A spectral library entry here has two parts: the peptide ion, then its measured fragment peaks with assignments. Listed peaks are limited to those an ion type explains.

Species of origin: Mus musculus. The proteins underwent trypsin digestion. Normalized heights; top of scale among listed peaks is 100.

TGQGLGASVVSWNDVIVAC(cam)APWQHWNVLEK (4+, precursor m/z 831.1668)
101.071 ... 18 <Imm-Q>
129.102 ... 21 <y1-H2O>
130.086 ... 13 <y1-NH3>
133.043 ... 12 <Imm-C(cam)>
147.113 ... 28 <y1>
159.091 ... 100 <Imm-W>
185.165 ... 35 <int VI-CO>
187.107 ... 15 <int SV>
213.159 ... 29 <int VI>
230.077 ... 18 <int ND>
232.075 ... 19 <int AC(cam)>
246.123 ... 20 <int SW-CO>
258.144 ... 21 <y2-H2O>
274.118 ... 39 <int SW>
276.155 ... 28 <y2>
284.197 ... 12 <int IVA>
287.135 ... 13 <b3>
329.146 ... 23 <int NDV>
331.144 ... 23 <int VAC(cam)>
389.239 ... 36 <y3>
402.178 ... 14 <int VAC(cam)A>
416.154 ... 20 <int WND>
442.229 ... 12 <int NDVI>
457.240 ... 18 <b5>
503.188 ... 48 <int SWND>
567.292 ... 21 <b7-H2O>
602.352 ... 17 <y5>
654.318 ... 18 <b8-H2O>
668.843 ... 55 <y10^2+>
672.330 ... 13 <b8>
704.361 ... 25 <y11^2+>
753.389 ... 33 <b9-H2O>
771.402 ... 21 <b9>
784.372 ... 31 <y12^2+>
788.439 ... 24 <y6>
819.896 ... 70 <y13^2+>
852.459 ... 28 <b10-H2O>
869.429 ... 75 <y14^2+>
925.492 ... 36 <y7>
925.972 ... 59 <y15^2+>
926.477 ... 78 <y15^2+ iso1>
939.486 ... 20 <b11-H2O>
957.495 ... 13 <b11>
975.504 ... 14 <y16^2+>
1053.538 ... 15 <y8>
1336.679 ... 85 <y10>
1372.652 ... 16 <b14>
1407.727 ... 20 <y11>
1567.757 ... 12 <y12>
1638.784 ... 16 <y13>
Conf.: high

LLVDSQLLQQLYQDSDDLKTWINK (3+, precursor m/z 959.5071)
101.071 ... 13 <Imm-Q>
129.102 ... 13 <y1-H2O>
130.086 ... 6 <y1-NH3>
136.076 ... 16 <Imm-Y>
147.113 ... 9 <y1>
159.091 ... 6 <Imm-W>
199.180 ... 100 <a2>
215.102 ... 6 <int VD>
216.097 ... 10 <int SQ>
227.175 ... 97 <b2>
242.150 ... 15 <int QL>
257.124 ... 9 <int QQ>
261.155 ... 31 <y2>
292.128 ... 5 <int YQ>
313.113 ... 6 <int DSQ-H2O>
326.243 ... 7 <b3>
329.182 ... 10 <int SQL>
331.124 ... 14 <int DSQ>
355.234 ... 7 <int QLL>
370.207 ... 11 <int LQQ>
374.239 ... 13 <y3>
441.269 ... 6 <b4>
442.268 ... 6 <int SQLL>
444.209 ... 18 <int DSQL>
483.291 ... 8 <int QLLQ>
560.318 ... 13 <y4>
610.328 ... 5 <y10^2+>
656.363 ... 12 <b6>
661.367 ... 20 <y5>
769.449 ... 8 <b7>
789.465 ... 12 <y6>
813.396 ... 12 <y13^2+>
869.933 ... 8 <y14^2+>
902.550 ... 15 <y7>
925.459 ... 7 <y15-NH3^2+>
933.961 ... 5 <y15^2+>
988.990 ... 7 <y16-H2O^2+>
989.481 ... 16 <y16-NH3^2+>
997.986 ... 7 <y16^2+>
1017.569 ... 8 <y8>
1054.535 ... 19 <y17^2+>
1111.076 ... 8 <y18^2+>
1218.614 ... 6 <y20^2+>
1219.627 ... 17 <y10>
1276.130 ... 10 <y21^2+>
1325.675 ... 8 <y22^2+>
1334.657 ... 17 <y11>
1445.705 ... 9 <y12-NH3>
1462.713 ... 11 <y12>
1625.777 ... 20 <y13>
1738.856 ... 10 <y14>
Conf.: high

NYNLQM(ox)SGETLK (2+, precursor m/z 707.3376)
101.071 ... 5 <Imm-Q>
129.102 ... 17 <y1-H2O>
130.086 ... 10 <y1-NH3>
136.076 ... 52 <Imm-Y>
147.113 ... 23 <y1>
200.139 ... 13 <int NL-CO>
228.134 ... 7 <int NL>
250.118 ... 100 <a2>
260.196 ... 9 <y2>
261.087 ... 16 <b2-NH3>
278.113 ... 85 <b2>
356.194 ... 4 <int NLQ>
361.244 ... 16 <y3>
374.145 ... 3 <b3-H2O>
375.128 ... 15 <b3-NH3>
391.196 ... 5 <int YNL>
392.155 ... 36 <b3>
446.213 ... 4 <y8-H2O^2+>
505.239 ... 9 <b4>
547.307 ... 14 <y5>
634.340 ... 31 <y6>
698.335 ... 6 <precursor-H2O^2+>
717.379 ... 20 <y7-CH4SO>
781.374 ... 38 <y7>
845.435 ... 17 <y8-CH4SO>
891.422 ... 8 <y8-H2O>
892.408 ... 19 <y8-NH3>
909.433 ... 30 <y8>
958.522 ... 24 <y9-CH4SO>
1022.520 ... 25 <y9>
1072.564 ... 30 <y10-CH4SO>
1119.541 ... 9 <y10-NH3>
1136.561 ... 32 <y10>
Conf.: high

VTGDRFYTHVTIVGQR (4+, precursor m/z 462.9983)
110.072 ... 83 <Imm-H>
120.081 ... 76 <Imm-F>
136.076 ... 33 <Imm-Y>
158.092 ... 11 <y1-NH3>
173.129 ... 25 <a2>
175.119 ... 42 <y1>
201.123 ... 12 <b2>
360.199 ... 28 <y3>
442.241 ... 6 <y4-NH3>
459.268 ... 42 <y4>
530.254 ... 7 <b9-H2O^2+>
539.259 ... 12 <b9^2+>
550.286 ... 8 <y14^3+>
572.349 ... 31 <y5>
583.972 ... 16 <y15^3+>
630.309 ... 8 <b11-H2O^2+>
673.398 ... 100 <y6>
772.469 ... 34 <y7>
Conf.: high

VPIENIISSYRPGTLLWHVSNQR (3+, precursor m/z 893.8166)
101.071 ... 12 <Imm-Q>
110.071 ... 11 <Imm-H>
136.075 ... 18 <Imm-Y>
159.091 ... 12 <Imm-W>
169.134 ... 28 <a2>
175.118 ... 15 <y1>
183.149 ... 37 <int PI-CO>
197.128 ... 33 <b2>
201.122 ... 10 <int IS>
211.144 ... 21 <int PI>
215.138 ... 9 <int TL>
243.132 ... 8 <int IE>
340.186 ... 20 <int PIE>
357.177 ... 7 <int IEN>
439.254 ... 9 <b4>
504.259 ... 12 <y4>
553.296 ... 8 <b5>
567.309 ... 15 <int PIENI>
603.318 ... 7 <y5>
638.382 ... 8 <a6>
666.379 ... 7 <b6>
740.378 ... 13 <y6>
855.444 ... 11 <y14-NH3^2+>
860.796 ... 36 <y22^3+>
863.953 ... 9 <y14^2+>
907.468 ... 12 <y15^2+>
926.461 ... 12 <y7>
950.992 ... 65 <y16^2+>
999.018 ... 8 <y17-NH3^2+>
1007.534 ... 100 <y17^2+>
1039.536 ... 13 <y8>
1064.076 ... 27 <y18^2+>
1121.102 ... 59 <y19^2+>
1176.610 ... 12 <y20-H2O^2+>
1185.625 ... 85 <y20^2+>
1242.161 ... 61 <y21^2+>
1290.670 ... 14 <y22^2+>
1407.724 ... 11 <y12>
Conf.: high

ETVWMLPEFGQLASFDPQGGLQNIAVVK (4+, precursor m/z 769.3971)
101.071 ... 18 <Imm-Q>
120.081 ... 89 <Imm-F>
129.102 ... 17 <y1-H2O>
130.086 ... 17 <y1-NH3>
147.113 ... 38 <y1>
159.076 ... 11 <int AS>
159.091 ... 38 <Imm-W>
186.087 ... 18 <int GQ>
207.113 ... 12 <int SF-CO>
213.087 ... 26 <b2-H2O>
226.118 ... 49 <int PQ>
227.102 ... 27 <int PE>
231.097 ... 11 <b2>
235.108 ... 10 <int SF>
246.181 ... 42 <y2>
263.103 ... 12 <int FD>
283.139 ... 11 <int PQG>
286.155 ... 14 <int VW>
299.171 ... 13 <int GQL>
312.155 ... 29 <b3-H2O>
318.127 ... 13 <int WM>
330.165 ... 17 <b3>
333.154 ... 16 <int FGQ>
345.250 ... 18 <y3>
350.133 ... 19 <int SFD>
374.171 ... 18 <int PEF>
398.238 ... 8 <int NIAV>
416.286 ... 32 <y4>
417.195 ... 11 <int VWM>
421.172 ... 15 <int ASFD>
498.234 ... 40 <b4-H2O>
516.243 ... 22 <b4>
529.367 ... 11 <y5>
559.250 ... 44 <int PEFGQ>
603.846 ... 21 <y12-NH3^2+>
612.359 ... 100 <y12^2+>
629.270 ... 29 <b5-H2O>
643.413 ... 32 <y6>
647.283 ... 24 <b5>
669.869 ... 9 <y13^2+>
672.336 ... 30 <int PEFGQL>
732.380 ... 9 <a6>
742.359 ... 28 <b6-H2O>
754.446 ... 14 <y7-NH3>
760.369 ... 35 <b6>
771.473 ... 41 <y7>
884.563 ... 11 <y8>
941.586 ... 24 <y9>
986.469 ... 9 <b8>
998.598 ... 92 <y10>
1109.618 ... 9 <y11-NH3>
1126.668 ... 9 <y11>
1223.712 ... 45 <y12>
Conf.: high